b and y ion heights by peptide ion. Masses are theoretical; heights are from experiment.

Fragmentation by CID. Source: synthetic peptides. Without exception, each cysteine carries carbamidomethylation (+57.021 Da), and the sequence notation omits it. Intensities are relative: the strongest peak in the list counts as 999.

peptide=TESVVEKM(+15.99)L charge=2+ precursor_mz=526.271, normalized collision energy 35
231.10	475	b2
279.14	113	y2
318.13	121	b3
318.18	121	y5++
367.71	3	y6++
387.21	15	b7++
407.23	195	y3
411.23	44	y7++
417.20	111	b4
460.72	486	b8++
475.75	15	y8++
516.27	344	b5
536.27	281	y4
635.34	704	y5
645.31	73	b6
734.41	162	y6
773.40	252	b7
821.44	999	y7
920.44	119	b8
950.49	7	y8

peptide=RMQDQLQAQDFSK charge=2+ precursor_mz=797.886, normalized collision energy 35
234.14	49	y2
288.15	21	b2
348.17	1	y6++
381.21	355	y3
386.69	8	b6++
412.20	4	y7++
416.21	60	b3
450.72	11	b7++
486.24	31	b8++
496.24	207	y4
531.23	999	b4
550.27	23	b9++
590.29	19	y10++
624.30	98	y5
659.29	175	b5
681.32	18	b11++
695.34	280	y6
719.84	3	y12++
724.83	35	b12++
772.38	325	b6
823.39	59	y7
900.44	570	b7
936.48	73	y8
971.47	317	b8
1064.54	505	y9
1099.53	367	b9
1179.56	43	y10
1214.56	754	b10
1307.62	10	y11
1361.63	265	b11
1438.66	23	y12
1448.66	140	b12

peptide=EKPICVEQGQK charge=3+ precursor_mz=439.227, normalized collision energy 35
138.09	1	y2++
147.11	107	y1
166.60	4	y3++
178.10	1	b3++
230.63	96	y4++
234.64	5	b4++
258.14	51	b2
275.17	37	y2
295.15	187	y5++
314.66	50	b5++
332.19	426	y3
344.68	292	y6++
355.20	580	b3
364.19	53	b6++
424.70	302	y7++
460.25	999	y4
468.28	41	b4
481.24	9	y8++
492.74	23	b8++
521.26	52	b9++
529.77	305	y9++
585.28	64	b10++
589.29	909	y5
593.82	16	y10++
628.31	25	b5
688.36	582	y6
727.38	43	b6
848.39	5	y7
856.42	7	b7
984.48	1	b8
1041.50	2	b9

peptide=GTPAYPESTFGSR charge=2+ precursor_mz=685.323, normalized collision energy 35
256.13	1	b3
262.15	1	y2
319.17	3	y3
327.17	23	b4
392.19	1	y7++
440.71	2	y8++
466.24	7	y4
490.23	157	b5
522.24	25	y9++
567.29	6	y5
587.28	5	b6
606.29	999	y11++
654.32	13	y6
656.81	2	y12++
716.33	3	b7
783.36	8	y7
803.36	3	b8
880.42	477	y8
904.40	4	b9
1043.48	59	y9
1051.47	3	b10
1108.49	2	b11
1114.52	8	y10
1195.53	2	b12
1211.57	10	y11

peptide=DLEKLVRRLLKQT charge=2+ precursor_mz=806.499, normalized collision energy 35
229.12	2	b2
248.12	6	y2
358.16	15	b3
376.22	20	y3
486.26	13	b4
489.30	14	y4
505.81	13	b8++
507.33	7	y8++
562.35	21	b9++
563.87	22	y9++
599.34	31	b5
602.39	32	y5
618.89	51	b10++
627.92	359	y10++
682.94	225	b11++
692.44	40	y11++
698.41	94	b6
746.97	501	b12++
748.99	999	y12++
758.49	107	y6
854.51	43	b7
914.59	27	y7
1010.61	27	b8
1013.66	22	y8
1123.69	29	b9
1126.74	13	y9
1236.78	11	b10
1254.84	9	y10
1364.87	14	b11
1383.88	2	y11
1492.93	1	b12
1496.96	1	y12

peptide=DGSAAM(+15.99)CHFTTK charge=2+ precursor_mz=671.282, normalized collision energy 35
248.16	317	y2
260.09	58	b3
331.12	45	b4
349.21	999	y3
397.19	41	y6++
402.16	102	b5
496.28	980	y4
497.18	381	b9++
547.71	212	b10++
598.23	95	b11++
613.77	788	y11++
633.34	817	y5
709.23	75	b7
793.37	202	y6
846.29	695	b8
940.40	128	y7
993.36	896	b9
1011.44	184	y8
1082.48	30	y9
1094.40	664	b10
1169.51	53	y10
1195.45	566	b11

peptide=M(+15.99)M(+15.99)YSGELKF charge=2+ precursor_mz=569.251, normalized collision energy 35
166.09	53	y1
294.18	301	y2
295.08	305	b2
297.17	4	y5++
407.27	513	y3
422.22	51	y7++
458.14	162	b3
486.71	144	b8++
495.73	143	y8++
536.31	77	y4
545.17	118	b4
593.33	205	y5
602.19	23	b5
680.36	440	y6
731.24	471	b6
843.42	659	y7
844.32	999	b7
972.42	123	b8
990.46	49	y8